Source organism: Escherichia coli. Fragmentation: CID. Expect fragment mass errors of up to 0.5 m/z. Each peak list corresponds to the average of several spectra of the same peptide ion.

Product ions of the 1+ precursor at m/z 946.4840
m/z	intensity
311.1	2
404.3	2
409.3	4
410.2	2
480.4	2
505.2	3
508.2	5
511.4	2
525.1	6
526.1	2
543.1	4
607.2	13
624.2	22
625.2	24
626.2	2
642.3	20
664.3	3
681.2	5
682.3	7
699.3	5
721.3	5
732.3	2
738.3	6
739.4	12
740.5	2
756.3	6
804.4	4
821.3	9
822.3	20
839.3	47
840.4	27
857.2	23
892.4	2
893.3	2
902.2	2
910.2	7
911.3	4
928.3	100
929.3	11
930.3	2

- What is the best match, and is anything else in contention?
  VDNLTVGGTA, probability 99%

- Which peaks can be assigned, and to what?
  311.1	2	unknown
404.3	2	unknown
409.3	4	unknown
410.2	2	unknown
480.4	2	unknown
505.2	3	y6
508.2	5	unknown
511.4	2	unknown
525.1	6	unknown
526.1	2	unknown
543.1	4	unknown
607.2	13	unknown
624.2	22	b6-H2O
625.2	24	unknown
626.2	2	unknown
642.3	20	b6
664.3	3	unknown
681.2	5	unknown
682.3	7	unknown
699.3	5	b7
721.3	5	unknown
732.3	2	y8
738.3	6	b8-H2O
739.4	12	unknown
740.5	2	unknown
756.3	6	unknown
804.4	4	unknown
821.3	9	unknown
822.3	20	unknown
839.3	47	b9-H2O
840.4	27	b9-H2O M+1
857.2	23	unknown
892.4	2	unknown
893.3	2	unknown
902.2	2	unknown
910.2	7	unknown
911.3	4	unknown
928.3	100	parent-H2O
929.3	11	unknown
930.3	2	unknown

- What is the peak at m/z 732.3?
  At m/z 732.3: y8, corresponding to the last 8 residues (NLTVGGTA), charge 1+.